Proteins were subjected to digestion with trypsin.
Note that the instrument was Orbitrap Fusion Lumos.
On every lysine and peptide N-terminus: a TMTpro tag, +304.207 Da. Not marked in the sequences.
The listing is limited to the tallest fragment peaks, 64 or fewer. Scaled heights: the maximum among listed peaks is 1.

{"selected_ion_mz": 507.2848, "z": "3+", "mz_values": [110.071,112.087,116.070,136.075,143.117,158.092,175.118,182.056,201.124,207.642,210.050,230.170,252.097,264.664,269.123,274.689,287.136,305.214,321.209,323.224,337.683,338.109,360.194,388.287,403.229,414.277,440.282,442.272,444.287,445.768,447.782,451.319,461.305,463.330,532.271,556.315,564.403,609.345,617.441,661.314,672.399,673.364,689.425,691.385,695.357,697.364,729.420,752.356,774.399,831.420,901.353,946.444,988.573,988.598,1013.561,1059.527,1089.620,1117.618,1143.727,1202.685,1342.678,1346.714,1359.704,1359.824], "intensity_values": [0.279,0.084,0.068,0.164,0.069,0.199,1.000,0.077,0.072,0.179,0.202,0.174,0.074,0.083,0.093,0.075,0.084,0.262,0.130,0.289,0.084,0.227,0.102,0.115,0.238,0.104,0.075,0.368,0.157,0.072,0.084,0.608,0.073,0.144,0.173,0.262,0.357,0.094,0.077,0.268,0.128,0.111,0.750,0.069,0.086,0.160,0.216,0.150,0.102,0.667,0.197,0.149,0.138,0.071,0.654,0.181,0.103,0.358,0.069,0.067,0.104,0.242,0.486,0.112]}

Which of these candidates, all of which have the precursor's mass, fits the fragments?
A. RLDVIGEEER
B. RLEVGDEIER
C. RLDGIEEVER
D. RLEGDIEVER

RLDGIEEVER, option C. b and y ions matched to peaks: 6 for A, 5 for B, 12 for C and 8 for D.

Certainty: confident, 99%
Assigned peaks:
- 175.118: y1 +R
- 403.229: y3 +VE
- 532.271: y4 +E
- 661.314: y5 +E
- 774.399: y6 +I
- 831.420: y7 +G
- 946.444: y8 +D
- 1059.527: y9 +L
- 689.425: b3 +RLD
- 988.573: b6 +GIE
- 1117.618: b7 +E
- 673.364: b9^2 +VE
- 158.092: y1-17
- 287.136: y2-17
- 672.399: b3-17
- 729.420: b4-17
- 1089.620: a7
- 112.087: Imm-R-17
- 305.214: tag ion